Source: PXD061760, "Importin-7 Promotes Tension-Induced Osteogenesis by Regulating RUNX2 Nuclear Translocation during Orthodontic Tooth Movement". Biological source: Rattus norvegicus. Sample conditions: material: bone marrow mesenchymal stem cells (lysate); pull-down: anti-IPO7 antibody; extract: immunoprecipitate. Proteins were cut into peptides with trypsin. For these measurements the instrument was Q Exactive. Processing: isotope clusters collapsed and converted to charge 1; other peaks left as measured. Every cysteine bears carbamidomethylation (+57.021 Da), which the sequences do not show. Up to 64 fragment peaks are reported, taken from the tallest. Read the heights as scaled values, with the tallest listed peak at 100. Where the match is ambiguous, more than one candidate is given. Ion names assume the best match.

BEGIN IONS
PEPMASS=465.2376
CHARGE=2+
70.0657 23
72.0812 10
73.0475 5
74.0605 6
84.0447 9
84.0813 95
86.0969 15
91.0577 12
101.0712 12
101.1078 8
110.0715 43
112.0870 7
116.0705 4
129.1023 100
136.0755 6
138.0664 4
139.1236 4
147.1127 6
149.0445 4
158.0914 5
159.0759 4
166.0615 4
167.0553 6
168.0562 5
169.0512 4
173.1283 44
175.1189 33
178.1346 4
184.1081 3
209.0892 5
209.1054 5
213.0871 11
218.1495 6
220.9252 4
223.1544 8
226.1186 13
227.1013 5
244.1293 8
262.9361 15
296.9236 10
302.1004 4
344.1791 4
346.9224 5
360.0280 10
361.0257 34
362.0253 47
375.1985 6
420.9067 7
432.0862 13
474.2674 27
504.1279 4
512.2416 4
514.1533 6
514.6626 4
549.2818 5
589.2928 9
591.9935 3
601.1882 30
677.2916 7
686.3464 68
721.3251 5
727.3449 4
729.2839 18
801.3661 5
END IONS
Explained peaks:
immonium K-NH3 84.08
y6 686.35
y1 175.12
y4 474.27
immonium P 70.07
b2-H2O 226.12
immonium V 72.08
y5 589.29
immonium E-H2O 84.04
a1 101.11
b2 244.13
immonium R-NH3 112.09
y3 375.20
b2-NH3 227.10
y7 801.37
y1-NH3 158.09
Peptide matches:
#1 KDPDVAER (99%)
Modifications: none
Chemical formula: C38H64N12O15
Error: -0.8 ppm
Share of listed intensity explained: 37%
Protein match: Supervillin (Svil, A0A8I6GFU3)
Protein's organism: Rattus norvegicus
Neutral mass: 928.461 Da
Order not shown by the fragments: A6-E7